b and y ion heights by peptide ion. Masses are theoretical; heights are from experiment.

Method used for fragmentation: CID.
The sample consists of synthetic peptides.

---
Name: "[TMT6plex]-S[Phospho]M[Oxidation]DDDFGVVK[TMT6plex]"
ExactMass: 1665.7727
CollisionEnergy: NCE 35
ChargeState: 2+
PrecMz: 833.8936
mass_to_charge: [376.276, 397.169, 447.268, 475.344, 504.782, 544.204, 562.295, 574.413, 631.434, 635.813, 659.231, 774.258, 778.502, 889.285, 893.529, 1008.556, 1036.353, 1093.375, 1123.583, 1192.443, 1270.619, 1291.511]
i: [75, 8, 2, 35, 5, 13, 6, 14, 23, 3, 30, 36, 100, 42, 50, 53, 8, 7, 10, 14, 9, 28]
assignment: ["y1", "b1", "y6++", "y2", "y7++", "b2", "y8++", "y3", "y4", "y9++", "b3", "b4", "y5", "b5", "y6", "y7", "b6", "b7", "y8", "b8", "y9", "b9"]

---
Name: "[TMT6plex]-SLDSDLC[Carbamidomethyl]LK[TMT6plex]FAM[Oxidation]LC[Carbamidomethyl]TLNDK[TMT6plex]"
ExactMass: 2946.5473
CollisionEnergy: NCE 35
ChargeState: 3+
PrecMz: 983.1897
mass_to_charge: [376.276, 545.313, 605.346, 745.918, 747.372, 819.477, 854.971, 928.489, 964.541, 1092.592, 1101.099, 1172.112, 1202.128, 1286.647, 1310.665]
i: [57, 57, 14, 43, 57, 57, 57, 29, 100, 29, 57, 14, 71, 100, 14]
assignment: ["y1", "b3", "y3", "b9++", "b5", "y5", "b11++", "b12++", "y12++", "y7", "y14++", "b16++", "y16++", "b18++", "y9"]

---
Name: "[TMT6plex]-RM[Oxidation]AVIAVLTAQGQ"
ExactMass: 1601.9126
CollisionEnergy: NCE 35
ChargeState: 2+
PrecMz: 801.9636
mass_to_charge: [332.156, 386.271, 403.194, 493.805, 504.241, 550.347, 600.870, 604.344, 617.325, 636.389, 700.418, 703.412, 716.394, 728.929, 787.431, 816.496, 887.533, 986.602, 1099.686, 1200.734, 1271.771]
i: [10, 5, 5, 15, 10, 25, 25, 10, 20, 20, 100, 15, 10, 90, 5, 15, 20, 35, 30, 15, 20]
assignment: ["y3", "b1", "y4", "b7++", "y5", "b8++", "b9++", "b3", "y6", "b10++", "b11++", "b4", "y7", "b12++", "y8", "b5", "b6", "b7", "b8", "b9", "b10"]

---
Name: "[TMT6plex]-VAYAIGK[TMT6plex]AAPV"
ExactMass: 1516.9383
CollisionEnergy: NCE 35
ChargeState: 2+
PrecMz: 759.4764
mass_to_charge: [329.239, 400.276, 563.339, 581.373, 616.892, 634.376, 652.411, 700.937, 714.471, 747.460, 771.493, 804.482, 884.577, 955.614, 1118.677, 1189.714, 1232.777, 1303.814]
i: [5, 5, 7, 16, 34, 10, 100, 3, 2, 4, 7, 2, 6, 6, 5, 7, 1, 3]
assignment: ["b1", "b2", "b3", "b7++", "b8++", "b4", "b9++", "b10++", "y5", "b5", "y6", "b6", "y7", "y8", "y9", "y10", "b8", "b9"]

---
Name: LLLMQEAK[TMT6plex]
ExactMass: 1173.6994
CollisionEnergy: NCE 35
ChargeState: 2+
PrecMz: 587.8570
mass_to_charge: [227.175, 340.259, 352.711, 376.276, 418.231, 447.313, 471.300, 474.773, 531.315, 576.355, 599.359, 704.414, 728.401, 799.438, 835.455, 948.539]
i: [11, 21, 10, 73, 14, 53, 11, 55, 100, 42, 7, 45, 23, 16, 25, 10]
assignment: ["b2", "b3", "y4++", "y1", "y5++", "y2", "b4", "y6++", "y7++", "y3", "b5", "y4", "b6", "b7", "y5", "y6"]

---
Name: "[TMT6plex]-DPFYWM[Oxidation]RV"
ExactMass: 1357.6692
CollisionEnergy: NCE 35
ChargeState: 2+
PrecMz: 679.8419
mass_to_charge: [274.187, 345.197, 421.223, 507.747, 589.318, 607.302, 621.302, 752.382, 770.365, 917.434, 938.461, 1014.487, 1085.496]
i: [2, 100, 1, 2, 25, 7, 15, 18, 2, 1, 12, 75, 3]
assignment: ["y2", "b1", "y3", "y7++", "b3", "y4", "b7++", "b4", "y5", "y6", "b5", "y7", "b6"]

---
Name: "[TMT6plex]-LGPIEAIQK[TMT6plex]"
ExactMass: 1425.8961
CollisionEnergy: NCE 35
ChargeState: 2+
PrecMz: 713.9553
mass_to_charge: [343.254, 344.731, 376.276, 400.276, 497.328, 504.334, 542.832, 610.413, 617.418, 688.456, 739.455, 810.492, 817.498, 923.576, 930.582, 1027.635, 1051.635, 1084.656]
i: [35, 1, 24, 26, 3, 31, 2, 20, 23, 47, 39, 25, 29, 26, 5, 48, 22, 100]
assignment: ["b1", "y4++", "y1", "b2", "b3", "y2", "y8++", "b4", "y3", "y4", "b5", "b6", "y5", "b7", "y6", "y7", "b8", "y8"]

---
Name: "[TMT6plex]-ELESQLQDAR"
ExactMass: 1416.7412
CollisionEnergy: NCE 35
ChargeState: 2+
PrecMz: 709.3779
mass_to_charge: [246.156, 359.213, 361.183, 472.297, 473.733, 489.242, 601.339, 602.326, 688.371, 730.384, 816.430, 817.416, 929.514, 946.459, 1057.573, 1059.543, 1172.600, 1243.637]
i: [49, 14, 2, 11, 2, 2, 27, 8, 8, 2, 16, 26, 16, 11, 10, 15, 100, 6]
assignment: ["y2", "b1", "y3", "b2", "y8++", "y4", "b3", "y5", "b4", "y6", "b5", "y7", "b6", "y8", "b7", "y9", "b8", "b9"]

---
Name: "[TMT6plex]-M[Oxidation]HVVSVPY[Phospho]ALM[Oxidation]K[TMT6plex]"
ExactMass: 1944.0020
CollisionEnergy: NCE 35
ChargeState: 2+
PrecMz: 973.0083
mass_to_charge: [376.276, 377.206, 498.281, 514.265, 523.311, 524.261, 613.333, 617.311, 619.796, 636.395, 655.314, 666.845, 707.432, 711.856, 712.401, 716.380, 784.909, 785.374, 799.433, 898.502, 950.462, 1047.515, 1146.583, 1233.615, 1238.584, 1309.621, 1332.684, 1422.705, 1431.752, 1568.811, 1569.741]
i: [41, 15, 4, 14, 9, 4, 32, 3, 4, 4, 5, 3, 9, 3, 41, 6, 14, 8, 19, 60, 61, 100, 19, 46, 2, 7, 37, 2, 9, 11, 12]
assignment: ["y1", "b1", "b7++", "b2", "y2", "y6++", "b3", "y8++", "b8++", "y3", "b9++", "y9++", "y4", "b10++", "b4", "y10++", "y11++", "b11++", "b5", "b6", "y5", "y6", "y7", "y8", "b8", "b9", "y9", "b10", "y10", "y11", "b11"]

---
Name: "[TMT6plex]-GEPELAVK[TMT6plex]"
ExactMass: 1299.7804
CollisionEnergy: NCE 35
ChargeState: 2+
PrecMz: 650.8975
mass_to_charge: [287.192, 376.276, 416.234, 475.344, 513.287, 546.381, 642.330, 659.465, 755.414, 788.508, 826.451, 885.561, 925.519, 1014.603]
i: [10, 31, 69, 21, 2, 18, 20, 19, 14, 3, 23, 100, 17, 3]
assignment: ["b1", "y1", "b2", "y2", "b3", "y3", "b4", "y4", "b5", "y5", "b6", "y6", "b7", "y7"]

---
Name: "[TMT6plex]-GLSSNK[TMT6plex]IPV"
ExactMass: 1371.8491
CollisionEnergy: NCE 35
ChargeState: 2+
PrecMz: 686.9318
mass_to_charge: [215.139, 287.192, 343.244, 400.276, 487.308, 523.324, 574.340, 579.866, 628.392, 799.524, 886.556, 973.588, 1045.641, 1158.725]
i: [1, 2, 3, 3, 2, 70, 2, 100, 8, 1, 2, 5, 2, 4]
assignment: ["y2", "b1", "y4++", "b2", "b3", "b6++", "b4", "b7++", "b8++", "y5", "y6", "y7", "b6", "b7"]